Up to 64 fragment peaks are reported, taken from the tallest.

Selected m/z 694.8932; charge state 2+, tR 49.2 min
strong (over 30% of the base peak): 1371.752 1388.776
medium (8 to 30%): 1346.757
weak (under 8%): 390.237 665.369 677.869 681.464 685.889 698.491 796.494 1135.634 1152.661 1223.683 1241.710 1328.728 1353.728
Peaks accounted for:
390.237  b_6-NH3++
681.464  b_5
685.889  p-H2O++
796.494  b_6
1135.634  b_9-NH3
1152.661  b_9
1223.683  b_10
1388.776  p
Hits:
* RLRVRDINEAF [0.90]
PTMs: none; Elemental formula: C60H101N21O17; Monoisotopic mass: 1387.7684 Da; Precursor error: +2.5 ppm; Share of listed intensity explained: 63%; Bond coverage: 4 of 10; Order not fixed by the main ion series: R1-R5, I7-E9

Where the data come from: Biological source: Homo sapiens. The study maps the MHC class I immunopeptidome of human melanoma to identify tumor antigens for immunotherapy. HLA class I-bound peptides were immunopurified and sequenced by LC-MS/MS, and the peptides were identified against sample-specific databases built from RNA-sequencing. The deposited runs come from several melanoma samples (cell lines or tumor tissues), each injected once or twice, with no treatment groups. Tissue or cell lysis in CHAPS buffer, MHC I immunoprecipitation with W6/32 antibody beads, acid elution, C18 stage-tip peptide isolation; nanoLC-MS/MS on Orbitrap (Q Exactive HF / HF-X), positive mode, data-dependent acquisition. The sample: extract: MHC class I immunoprecipitated peptides. A protease was not used on the sample before the peptides were measured.